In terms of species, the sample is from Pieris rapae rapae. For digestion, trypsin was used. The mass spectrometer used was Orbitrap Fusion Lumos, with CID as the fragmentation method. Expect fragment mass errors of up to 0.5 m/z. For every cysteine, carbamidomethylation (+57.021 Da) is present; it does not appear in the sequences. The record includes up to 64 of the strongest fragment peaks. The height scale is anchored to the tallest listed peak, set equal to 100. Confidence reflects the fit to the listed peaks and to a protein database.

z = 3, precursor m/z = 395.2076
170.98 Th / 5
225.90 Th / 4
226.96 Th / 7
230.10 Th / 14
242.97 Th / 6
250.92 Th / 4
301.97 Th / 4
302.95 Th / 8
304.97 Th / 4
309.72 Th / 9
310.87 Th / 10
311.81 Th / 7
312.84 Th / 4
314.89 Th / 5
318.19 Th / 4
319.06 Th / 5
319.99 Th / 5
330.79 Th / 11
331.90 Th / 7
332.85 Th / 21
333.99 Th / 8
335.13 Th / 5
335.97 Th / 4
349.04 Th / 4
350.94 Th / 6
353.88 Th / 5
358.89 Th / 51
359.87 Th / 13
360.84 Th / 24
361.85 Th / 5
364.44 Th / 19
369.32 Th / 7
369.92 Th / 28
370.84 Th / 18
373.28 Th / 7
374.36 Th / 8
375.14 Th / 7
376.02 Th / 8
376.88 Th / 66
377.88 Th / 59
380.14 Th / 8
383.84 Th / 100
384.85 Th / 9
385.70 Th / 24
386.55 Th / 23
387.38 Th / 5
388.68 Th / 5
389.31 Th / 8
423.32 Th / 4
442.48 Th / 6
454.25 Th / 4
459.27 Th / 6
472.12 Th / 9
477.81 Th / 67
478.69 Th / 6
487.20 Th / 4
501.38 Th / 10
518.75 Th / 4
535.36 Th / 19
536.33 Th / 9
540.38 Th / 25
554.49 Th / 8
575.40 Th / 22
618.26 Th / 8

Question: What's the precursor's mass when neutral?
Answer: The expression (m/z − 1.00728) × 3 evaluates to 1182.601 Da.

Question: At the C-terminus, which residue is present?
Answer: K, lysine.

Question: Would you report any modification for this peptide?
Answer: No modifications to list.

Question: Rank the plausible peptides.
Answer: NDANYFALKK, probability 0.95

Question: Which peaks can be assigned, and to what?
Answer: {"230.10": "b2", "385.70": "y6²⁺", "389.31": "p-H2O³⁺", "459.27": "y4", "477.81": "y8²⁺", "535.36": "y9²⁺"}

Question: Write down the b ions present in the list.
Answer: b2.

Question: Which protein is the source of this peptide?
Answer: Uncharacterized protein (PIBRA_LOCUS3410, A0A9P0T8N8, Pieris brassicae), residues 132 to 141; it is shared, with other genes numbering 2.

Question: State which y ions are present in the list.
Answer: y4, y6, y8 and y9.